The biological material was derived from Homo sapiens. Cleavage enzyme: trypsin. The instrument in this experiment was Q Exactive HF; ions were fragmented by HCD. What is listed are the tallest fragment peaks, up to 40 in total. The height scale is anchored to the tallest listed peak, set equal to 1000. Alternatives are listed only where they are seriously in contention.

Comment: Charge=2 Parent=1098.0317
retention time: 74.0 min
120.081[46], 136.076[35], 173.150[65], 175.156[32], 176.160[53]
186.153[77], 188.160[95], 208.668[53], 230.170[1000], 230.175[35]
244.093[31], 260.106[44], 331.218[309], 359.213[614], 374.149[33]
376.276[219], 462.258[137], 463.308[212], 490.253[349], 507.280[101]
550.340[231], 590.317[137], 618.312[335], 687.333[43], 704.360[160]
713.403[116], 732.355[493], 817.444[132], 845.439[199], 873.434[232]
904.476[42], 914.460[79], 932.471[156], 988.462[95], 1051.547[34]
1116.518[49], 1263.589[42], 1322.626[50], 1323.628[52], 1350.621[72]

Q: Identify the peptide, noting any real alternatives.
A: (tmt)-EMQNLSFQDC(cam)YSSK(tmt), probability 99%

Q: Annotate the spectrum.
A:
mz,ion
376.28,y1
463.31,y2
550.34,y3
713.40,y4
873.43,y5
988.46,y6
1116.52,y7
1263.59,y8
1350.62,y9
359.21,b1
490.25,b2
618.31,b3
732.36,b4
845.44,b5
932.47,b6
1322.63,b9
914.46,b6-H2O
331.22,a1
462.26,a2
590.32,a3
704.36,a4
817.44,a5
904.48,a6
244.09,int(QD)
260.11,int(MQ)
374.15,int(MQN)
120.08,Imm-F
136.08,Imm-Y
230.17,cleaved tag
1323.63,b9 13C